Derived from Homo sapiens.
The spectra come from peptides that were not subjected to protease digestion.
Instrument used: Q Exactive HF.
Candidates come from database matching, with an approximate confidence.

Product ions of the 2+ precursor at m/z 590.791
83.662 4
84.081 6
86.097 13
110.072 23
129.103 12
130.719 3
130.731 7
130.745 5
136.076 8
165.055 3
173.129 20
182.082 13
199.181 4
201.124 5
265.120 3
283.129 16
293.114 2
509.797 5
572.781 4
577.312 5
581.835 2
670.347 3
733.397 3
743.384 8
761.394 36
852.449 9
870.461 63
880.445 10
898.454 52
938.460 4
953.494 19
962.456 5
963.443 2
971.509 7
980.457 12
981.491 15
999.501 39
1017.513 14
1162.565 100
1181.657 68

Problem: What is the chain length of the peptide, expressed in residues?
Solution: Residue count: 10.

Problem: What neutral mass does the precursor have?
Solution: 1179.567 Da = 2 × (m/z − 1.00728).

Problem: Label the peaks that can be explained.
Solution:
y1	182.08
y2	283.13
y8	980.46
b2	201.12
b5	577.31
b7	761.39
b8	898.45
b9	999.50
y2-H2O	265.12
y8-H2O	962.46
b7-H2O	743.38
b8-H2O	880.45
b9-H2O	981.49
a2	173.13
a7	733.40
a8	870.46
a9	971.51
imm(L/I)	86.10
imm(H)	110.07
imm(Y)	136.08

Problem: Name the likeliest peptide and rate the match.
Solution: SIYRGPSHTY - 99%

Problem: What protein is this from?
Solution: Fibronectin type III domain-containing protein 3B (FNDC3B, Q53EP0), residues 1006 to 1015.

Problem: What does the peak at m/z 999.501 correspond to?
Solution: Peak at m/z 999.501, assigned b9: the first 9 residues (SIYRGPSHT), charge 1+.

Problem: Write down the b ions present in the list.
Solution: b2, b5, b7, b8 and b9.